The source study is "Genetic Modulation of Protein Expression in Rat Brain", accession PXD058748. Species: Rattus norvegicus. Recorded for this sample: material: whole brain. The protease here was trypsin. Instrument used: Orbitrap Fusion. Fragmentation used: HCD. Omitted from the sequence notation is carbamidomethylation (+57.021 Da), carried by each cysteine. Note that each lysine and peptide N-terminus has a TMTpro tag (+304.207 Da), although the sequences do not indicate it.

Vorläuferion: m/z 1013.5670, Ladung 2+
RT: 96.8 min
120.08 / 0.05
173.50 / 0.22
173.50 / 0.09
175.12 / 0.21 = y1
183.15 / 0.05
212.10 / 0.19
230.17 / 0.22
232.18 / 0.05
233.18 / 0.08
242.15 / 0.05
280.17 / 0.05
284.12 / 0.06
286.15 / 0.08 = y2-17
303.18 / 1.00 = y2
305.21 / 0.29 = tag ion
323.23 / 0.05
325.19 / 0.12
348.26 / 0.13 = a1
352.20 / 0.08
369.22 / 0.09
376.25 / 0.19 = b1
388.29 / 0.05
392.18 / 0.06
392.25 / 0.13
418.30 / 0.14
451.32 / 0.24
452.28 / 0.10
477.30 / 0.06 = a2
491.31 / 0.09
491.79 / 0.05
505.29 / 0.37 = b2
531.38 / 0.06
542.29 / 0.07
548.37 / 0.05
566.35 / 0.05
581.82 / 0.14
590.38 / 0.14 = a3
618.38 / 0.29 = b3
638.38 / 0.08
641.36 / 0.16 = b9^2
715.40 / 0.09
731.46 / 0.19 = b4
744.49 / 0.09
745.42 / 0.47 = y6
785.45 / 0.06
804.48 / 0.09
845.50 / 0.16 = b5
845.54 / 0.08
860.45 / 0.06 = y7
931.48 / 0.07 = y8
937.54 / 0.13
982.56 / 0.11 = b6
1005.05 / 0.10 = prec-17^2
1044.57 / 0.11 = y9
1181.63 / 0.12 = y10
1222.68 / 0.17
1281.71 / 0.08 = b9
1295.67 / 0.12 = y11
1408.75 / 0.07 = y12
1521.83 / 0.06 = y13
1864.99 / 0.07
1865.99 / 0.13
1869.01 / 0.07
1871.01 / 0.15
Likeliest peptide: AEIINHLADLLTDQR, probability 0.99
PTMs: only the fixed ones
Formula: C82[13C]7H149N23[15N]2O28
Precursor error: +0.7 ppm
Matched intensity: 54%
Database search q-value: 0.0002
Protein match: Delta-1-pyrroline-5-carboxylate synthase (Aldh18a1, A0A8I6AAN3)
Organism: Rattus norvegicus
Measured neutral mass: 2025.119 Da
Residues whose order the peaks leave open: L10-D13